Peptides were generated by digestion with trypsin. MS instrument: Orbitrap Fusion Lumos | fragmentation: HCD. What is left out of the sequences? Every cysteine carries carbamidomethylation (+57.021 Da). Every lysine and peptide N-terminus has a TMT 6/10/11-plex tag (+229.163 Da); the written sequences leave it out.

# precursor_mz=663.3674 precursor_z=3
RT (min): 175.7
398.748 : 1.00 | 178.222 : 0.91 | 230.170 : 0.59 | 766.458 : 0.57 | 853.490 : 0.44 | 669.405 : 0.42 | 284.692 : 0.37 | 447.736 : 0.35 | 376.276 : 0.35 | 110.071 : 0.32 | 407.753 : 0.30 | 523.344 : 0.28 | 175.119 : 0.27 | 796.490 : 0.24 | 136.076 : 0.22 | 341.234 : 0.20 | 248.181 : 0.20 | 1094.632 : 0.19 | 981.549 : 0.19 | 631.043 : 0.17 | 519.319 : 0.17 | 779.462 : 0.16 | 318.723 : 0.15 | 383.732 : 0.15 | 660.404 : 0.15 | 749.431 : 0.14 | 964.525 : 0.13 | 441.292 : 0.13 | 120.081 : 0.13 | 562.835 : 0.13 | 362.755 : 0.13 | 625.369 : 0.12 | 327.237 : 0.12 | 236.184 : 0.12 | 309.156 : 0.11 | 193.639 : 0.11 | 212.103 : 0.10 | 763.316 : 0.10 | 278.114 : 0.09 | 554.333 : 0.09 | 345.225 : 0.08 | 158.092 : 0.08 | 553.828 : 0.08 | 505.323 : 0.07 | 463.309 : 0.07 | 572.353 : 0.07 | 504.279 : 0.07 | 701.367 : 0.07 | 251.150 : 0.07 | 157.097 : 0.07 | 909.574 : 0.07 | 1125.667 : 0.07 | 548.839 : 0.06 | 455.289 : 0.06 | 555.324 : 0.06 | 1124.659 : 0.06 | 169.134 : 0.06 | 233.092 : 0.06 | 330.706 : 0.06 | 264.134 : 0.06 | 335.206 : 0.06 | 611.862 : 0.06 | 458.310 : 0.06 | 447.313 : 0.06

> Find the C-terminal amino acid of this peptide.
R, arginine.

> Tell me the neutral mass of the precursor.
M = (m/z − 1.00728) × 3 = 1987.080 Da.

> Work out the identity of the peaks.
158.092 -> y1-NH3 | 175.119 -> y1 | 193.639 -> b1++ | 212.103 -> internal PN | 230.170 -> whole tag | 284.692 -> b3-H3PO4++ | 309.156 -> internal PPN | 335.206 -> y6++ | 341.234 -> b4-H3PO4++ | 345.225 -> y3 | 383.732 -> y7++ | 398.748 -> b5-H3PO4++ | 447.736 -> b5++ | 455.289 -> b6-H3PO4++ | 458.310 -> y4 | 504.279 -> b6++ | 519.319 -> b7-H3PO4++ | 555.324 -> y5-NH3 | 562.835 -> b8-H3PO4++ | 572.353 -> y5 | 669.405 -> y6 | 749.431 -> y7-NH3 | 766.458 -> y7 | 796.490 -> b5-H3PO4 | 853.490 -> y8 | 909.574 -> b6-H3PO4 | 964.525 -> y9-NH3 | 981.549 -> y9 | 1094.632 -> y10 | 1124.659 -> b8-H3PO4 | 1125.667 -> b8-H3PO4 iso1

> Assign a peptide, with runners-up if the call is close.
RLS(ph)LDIQSPPNIGLR (secure)

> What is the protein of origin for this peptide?
Bromodomain and WD repeat-containing protein 1 (Brwd1, Q921C3), residues 695 to 709.